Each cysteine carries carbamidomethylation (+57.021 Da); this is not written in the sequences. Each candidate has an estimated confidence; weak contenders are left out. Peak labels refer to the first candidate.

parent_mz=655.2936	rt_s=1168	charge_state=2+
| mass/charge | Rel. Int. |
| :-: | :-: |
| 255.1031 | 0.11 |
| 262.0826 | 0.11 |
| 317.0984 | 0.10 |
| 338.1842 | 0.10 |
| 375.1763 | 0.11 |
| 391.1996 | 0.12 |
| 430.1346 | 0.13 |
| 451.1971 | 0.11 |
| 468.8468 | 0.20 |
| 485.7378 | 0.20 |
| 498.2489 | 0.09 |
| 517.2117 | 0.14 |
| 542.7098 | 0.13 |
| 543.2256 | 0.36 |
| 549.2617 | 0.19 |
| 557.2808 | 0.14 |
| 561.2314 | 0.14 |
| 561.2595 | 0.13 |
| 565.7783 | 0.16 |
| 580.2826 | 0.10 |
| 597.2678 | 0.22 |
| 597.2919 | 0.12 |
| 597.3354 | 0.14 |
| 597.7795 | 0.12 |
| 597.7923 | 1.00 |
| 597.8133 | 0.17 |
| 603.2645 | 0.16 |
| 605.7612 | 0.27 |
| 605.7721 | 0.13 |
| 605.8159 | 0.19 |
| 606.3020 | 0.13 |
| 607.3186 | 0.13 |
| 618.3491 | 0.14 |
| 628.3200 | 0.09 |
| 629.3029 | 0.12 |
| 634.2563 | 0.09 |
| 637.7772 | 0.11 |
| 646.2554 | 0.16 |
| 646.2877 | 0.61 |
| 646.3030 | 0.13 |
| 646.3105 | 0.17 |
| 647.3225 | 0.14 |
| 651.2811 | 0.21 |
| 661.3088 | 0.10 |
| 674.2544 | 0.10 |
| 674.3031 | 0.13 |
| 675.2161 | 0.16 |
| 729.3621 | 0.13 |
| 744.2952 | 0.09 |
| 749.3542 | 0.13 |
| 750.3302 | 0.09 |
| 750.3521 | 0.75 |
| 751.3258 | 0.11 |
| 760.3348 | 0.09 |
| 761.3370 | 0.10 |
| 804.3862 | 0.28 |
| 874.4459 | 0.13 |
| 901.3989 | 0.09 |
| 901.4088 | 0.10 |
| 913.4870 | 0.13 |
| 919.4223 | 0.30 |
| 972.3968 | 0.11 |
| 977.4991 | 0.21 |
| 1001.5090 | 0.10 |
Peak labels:
mz,ion
391.1996,y_3
549.2617,y_5
804.3862,y_8
603.2645,b_5
761.3370,b_7
919.4223,b_9
744.2952,b_7-NH3
901.3989,b_9-H2O
606.3020,prec-H3PO4++
646.2877,prec-H2O++
Putative IDs:
#1 QPLS[Phospho]PSATGDTR | 90%
PTMs: phosphorylation on S4; Calculated mass: 1308.5711 Da; Matched intensity: 19%; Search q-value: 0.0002; Protein match: Protein KRBA1 (KRBA1, A5PL33); Position in protein: 352-363; Species: Homo sapiens; Precursor neutral mass: 1308.573 Da; Stretches of unproven order: Q1-S4, S6-A7, T8-G9, D10-R12

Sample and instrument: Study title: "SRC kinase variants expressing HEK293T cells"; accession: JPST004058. Organism: Homo sapiens. The sample: strain: HEK293T; material: cell lysate; extract: TiO2 phosphopeptide enrichment. The sample was digested using trypsin.